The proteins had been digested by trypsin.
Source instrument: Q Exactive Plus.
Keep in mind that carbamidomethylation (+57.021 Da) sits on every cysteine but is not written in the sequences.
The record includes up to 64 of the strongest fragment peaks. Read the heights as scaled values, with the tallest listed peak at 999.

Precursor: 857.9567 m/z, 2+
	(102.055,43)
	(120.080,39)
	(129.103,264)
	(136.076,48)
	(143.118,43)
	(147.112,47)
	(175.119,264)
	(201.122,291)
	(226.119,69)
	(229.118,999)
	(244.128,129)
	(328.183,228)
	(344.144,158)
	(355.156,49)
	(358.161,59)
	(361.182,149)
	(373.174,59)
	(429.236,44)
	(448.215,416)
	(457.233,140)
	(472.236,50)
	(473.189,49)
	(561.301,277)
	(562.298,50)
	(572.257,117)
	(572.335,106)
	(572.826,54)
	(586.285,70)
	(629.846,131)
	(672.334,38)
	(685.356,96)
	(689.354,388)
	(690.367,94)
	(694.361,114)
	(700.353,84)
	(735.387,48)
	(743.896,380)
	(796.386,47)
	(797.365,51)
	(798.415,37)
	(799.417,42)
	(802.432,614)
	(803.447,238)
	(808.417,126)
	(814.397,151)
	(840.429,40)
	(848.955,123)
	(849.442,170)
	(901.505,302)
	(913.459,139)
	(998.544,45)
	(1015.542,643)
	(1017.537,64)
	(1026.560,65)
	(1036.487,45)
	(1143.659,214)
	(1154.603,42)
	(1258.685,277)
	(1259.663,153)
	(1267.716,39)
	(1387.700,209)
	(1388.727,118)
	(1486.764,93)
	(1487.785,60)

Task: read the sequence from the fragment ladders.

The precursor is at m/z 857.9567, its charge is 2+, and its neutral mass is 1713.899 Da.

We read the y series from the C-terminus, starting from water plus a proton (19.018):
y1 175.119: +156.101 = R
y? 361.182: +186.063 = possibly W, or A + D, or E + G
y? 448.215: +87.033 = S
y? 561.301: +113.086 = L/I
y? 689.354: +128.053 = Q
y? 802.432: +113.078 = L/I
y? 901.505: +99.073 = V
y? 1015.542: +114.037 = N
y? 1387.700: +372.158 = a gap consistent with W + W
y? 1486.764: +99.064 = V
Step from the final y ion to the whole peptide (MH+): 228.14 = a gap, left open

The b ions, taken from the N-terminus, build up from a proton (1.007):
b2 229.118: +228.111 = possibly D + L/I, or E + V, or M + P
b3 328.183: +99.065 = V
b4 457.233: +129.050 = E
b5 572.257: +115.024 = D
b6 700.353: +128.096 = K
b7 814.397: +114.044 = N
b8 913.459: +99.062 = V
b9 1026.560: +113.101 = L/I
b10 1154.603: +128.043 = Q

That gives [228.111 Da]VEDKNVLQLS[186.063 Da]R; these steps do not settle the rest. L is written for L/I.

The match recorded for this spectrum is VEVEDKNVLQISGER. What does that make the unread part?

228.111 = VE (calculated 228.111)
186.063 = GE (calculated 186.064)
Peptide mass: 1713.890 Da (calculated).

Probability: 99%
Matched peaks: 229.118 b2+, 1015.542 y9+, 802.432 y7+, 448.215 y4+, 689.354 y6+, 743.896 y13++, 901.505 y8+, 201.122 a2+, 561.301 y5+, 1258.685 y11+, 175.119 y1+, 328.183 b3+, 1143.659 y10+, 1387.700 y12+, 849.442 precursor-NH3++, 344.144 internal VED, 814.397 b7+, 361.182 y3+, 457.233 b4+, 913.459 b8+, 629.846 y11++, 244.128 internal DK, 808.417 y14++, 848.955 precursor-H2O++, 572.257 b5+, 694.361 y12++, 572.335 y10++, 685.356 y12-H2O++, 1486.764 y13+, 700.353 b6+, 1026.560 b9+, 358.161 internal EVE, 373.174 internal EDK, 797.365 b7-NH3+, 472.236 internal VEDK, 473.189 internal EVED, 735.387 y13-NH3++, 796.386 b7-H2O+, 998.544 y9-NH3+, 429.236 a4+, 102.055 imm(E), 799.417 y14-H2O++, 1154.603 b10+, 672.334 y6-NH3+